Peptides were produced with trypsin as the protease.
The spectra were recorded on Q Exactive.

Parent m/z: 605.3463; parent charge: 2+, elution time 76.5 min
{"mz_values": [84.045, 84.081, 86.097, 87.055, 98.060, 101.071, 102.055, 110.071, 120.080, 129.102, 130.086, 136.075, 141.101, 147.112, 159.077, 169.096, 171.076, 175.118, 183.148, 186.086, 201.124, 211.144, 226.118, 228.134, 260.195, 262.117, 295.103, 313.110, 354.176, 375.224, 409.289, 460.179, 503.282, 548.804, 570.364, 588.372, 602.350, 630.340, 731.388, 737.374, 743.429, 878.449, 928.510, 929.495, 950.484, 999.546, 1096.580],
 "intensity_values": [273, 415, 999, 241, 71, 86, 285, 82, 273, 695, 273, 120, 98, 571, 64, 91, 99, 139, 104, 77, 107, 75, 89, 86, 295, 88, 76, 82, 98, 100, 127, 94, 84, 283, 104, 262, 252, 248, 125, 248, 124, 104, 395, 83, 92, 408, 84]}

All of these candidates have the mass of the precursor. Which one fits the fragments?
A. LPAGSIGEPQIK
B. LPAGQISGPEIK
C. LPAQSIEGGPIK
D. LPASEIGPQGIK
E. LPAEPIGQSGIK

B, which is LPAGQISGPEIK. Matched ions (b and y): 8 for A, 10 for B, 8 for C, 8 for D and 8 for E.

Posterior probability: 99%
Explained peaks: immonium L/I at 86.10; y1-H2O+ at 129.10; y1+ at 147.11; immonium K-NH3 at 84.08; y10+ at 999.55; y9+ at 928.51; y2+ at 260.20; immonium E at 102.06; y11++ at 548.80; immonium E-H2O at 84.05; y1-NH3+ at 130.09; y6+ at 630.34; y7+ at 743.43; IS internal at 201.12; a2+ at 183.15; PAGQ internal at 354.18; PA-CO internal at 141.10; b10+ at 950.48; PA internal at 169.10; PAG internal at 226.12; immonium Q at 101.07; y11+ at 1096.58; GQ internal at 186.09; b2+ at 211.14
Apparently also in the isolation window: ESNFEVQDIK, charge 2, m/z 604.79; its peaks: y3+ at 375.22; y4+ at 503.28; y5+ at 602.35; y6+ at 731.39